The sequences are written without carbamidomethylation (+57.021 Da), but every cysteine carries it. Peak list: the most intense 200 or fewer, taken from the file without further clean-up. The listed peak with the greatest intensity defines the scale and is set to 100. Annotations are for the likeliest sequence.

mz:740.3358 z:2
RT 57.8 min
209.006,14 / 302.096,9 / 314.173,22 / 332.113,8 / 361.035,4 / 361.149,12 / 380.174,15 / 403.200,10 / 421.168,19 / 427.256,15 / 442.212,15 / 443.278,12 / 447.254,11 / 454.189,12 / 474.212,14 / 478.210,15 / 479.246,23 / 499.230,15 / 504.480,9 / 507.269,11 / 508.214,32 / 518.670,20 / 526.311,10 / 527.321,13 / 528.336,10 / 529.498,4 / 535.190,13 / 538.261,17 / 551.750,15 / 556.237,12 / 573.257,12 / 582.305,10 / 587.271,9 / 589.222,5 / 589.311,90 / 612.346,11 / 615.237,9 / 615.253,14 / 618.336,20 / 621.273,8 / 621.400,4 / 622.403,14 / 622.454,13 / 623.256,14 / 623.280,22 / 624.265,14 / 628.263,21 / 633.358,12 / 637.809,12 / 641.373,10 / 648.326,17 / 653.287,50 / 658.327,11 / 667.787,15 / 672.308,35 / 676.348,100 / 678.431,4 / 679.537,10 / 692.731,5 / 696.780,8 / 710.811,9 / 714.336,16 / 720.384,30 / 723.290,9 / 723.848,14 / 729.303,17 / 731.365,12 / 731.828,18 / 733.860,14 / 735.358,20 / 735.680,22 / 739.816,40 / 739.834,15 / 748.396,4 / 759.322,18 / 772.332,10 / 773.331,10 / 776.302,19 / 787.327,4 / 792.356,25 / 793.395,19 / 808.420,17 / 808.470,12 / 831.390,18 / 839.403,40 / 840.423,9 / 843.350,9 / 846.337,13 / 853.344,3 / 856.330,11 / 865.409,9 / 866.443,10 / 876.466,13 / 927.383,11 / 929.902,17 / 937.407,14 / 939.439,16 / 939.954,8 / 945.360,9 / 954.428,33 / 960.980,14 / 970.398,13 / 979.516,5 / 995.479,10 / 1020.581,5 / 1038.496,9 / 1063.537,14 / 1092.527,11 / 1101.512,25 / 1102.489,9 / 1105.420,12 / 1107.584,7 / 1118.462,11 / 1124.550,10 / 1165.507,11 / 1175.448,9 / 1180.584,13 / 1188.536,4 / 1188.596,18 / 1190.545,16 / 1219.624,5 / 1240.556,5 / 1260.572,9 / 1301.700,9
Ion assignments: 589.31: y5+ | 676.35: y6+ +S | 839.40: y7+ +Y | 954.43: y8+ +D | 1101.51: y9+ +F | 1188.54: y10+ +S | 612.35: y6-CH4SO+ | 658.33: y6-H2O+ | 937.41: y8-NH3+ | 621.27: y11-H2O++ | 361.15: b4-H2O+ | 508.21: b5-H2O+ | 623.26: b6-H2O+ | 970.40: b9-H2O+ | 731.83: precursor-NH3++ | 421.17: int. ASFD
Assignment: GYASFDYSPIGM[Oxidation]R (highly likely)
Elemental formula: C66H94N16O21S
Backbone bonds with an ion: 6 of 12
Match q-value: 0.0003
Species: Flavobacterium johnsoniae
Observed mass: 1478.657 Da
Order not shown by the fragments: G1-A3, P9-R13

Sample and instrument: The sample material stems from Flavobacterium johnsoniae. Recorded for this sample: medium: CYE medium. Cleavage enzyme: trypsin. These spectra were measured on timsTOF Pro.